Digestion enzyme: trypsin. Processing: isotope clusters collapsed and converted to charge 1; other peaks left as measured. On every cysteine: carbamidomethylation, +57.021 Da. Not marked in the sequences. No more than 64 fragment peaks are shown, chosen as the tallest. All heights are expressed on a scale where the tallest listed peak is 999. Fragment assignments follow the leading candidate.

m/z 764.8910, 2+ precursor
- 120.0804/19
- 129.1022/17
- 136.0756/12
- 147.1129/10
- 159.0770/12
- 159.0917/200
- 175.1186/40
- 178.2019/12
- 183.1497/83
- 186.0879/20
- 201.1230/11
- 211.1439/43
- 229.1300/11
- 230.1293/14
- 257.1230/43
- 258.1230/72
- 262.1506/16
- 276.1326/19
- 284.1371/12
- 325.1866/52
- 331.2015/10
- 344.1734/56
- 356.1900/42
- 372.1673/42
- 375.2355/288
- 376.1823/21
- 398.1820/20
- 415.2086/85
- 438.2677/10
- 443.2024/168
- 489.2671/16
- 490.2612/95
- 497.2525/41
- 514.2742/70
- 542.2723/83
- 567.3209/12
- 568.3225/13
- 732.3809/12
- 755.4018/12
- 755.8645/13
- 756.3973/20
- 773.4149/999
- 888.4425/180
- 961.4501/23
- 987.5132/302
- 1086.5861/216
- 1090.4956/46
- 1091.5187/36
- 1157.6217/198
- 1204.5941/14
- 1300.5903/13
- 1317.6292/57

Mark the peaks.
* 159.09 = immonium W
* 175.12 = y1
* 186.09 = b3
* 201.12 = int(SL)
* 230.13 = int(AW-CO)
* 258.12 = int(AW)
* 344.17 = a4
* 372.17 = b4
* 375.24 = y3
* 415.21 = a5
* 443.20 = b5
* 490.26 = y4
* 514.27 = a6
* 542.27 = b6
* 755.40 = y7-H2O
* 756.40 = y7-NH3
* 773.41 = y7
* 888.44 = y8
* 987.51 = y9
* 1086.59 = y10
* 1157.62 = y11

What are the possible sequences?
1. GGAWAVVDPSVN(+0.98)SLR [very strong]

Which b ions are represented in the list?
b3, b4, b5 and b6.

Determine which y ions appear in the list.
y1, y3, y4, y7, y8, y9, y10 and y11.

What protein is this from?
Acetyl-CoA carboxylase isoform X1 (LOC113498903, A0A7E5W2N9, Trichoplusia ni), residues 2125 to 2139.

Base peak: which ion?
The identity of the m/z 773.4149 peak is y7: the last 7 residues (PSVNSLR), charge 1+.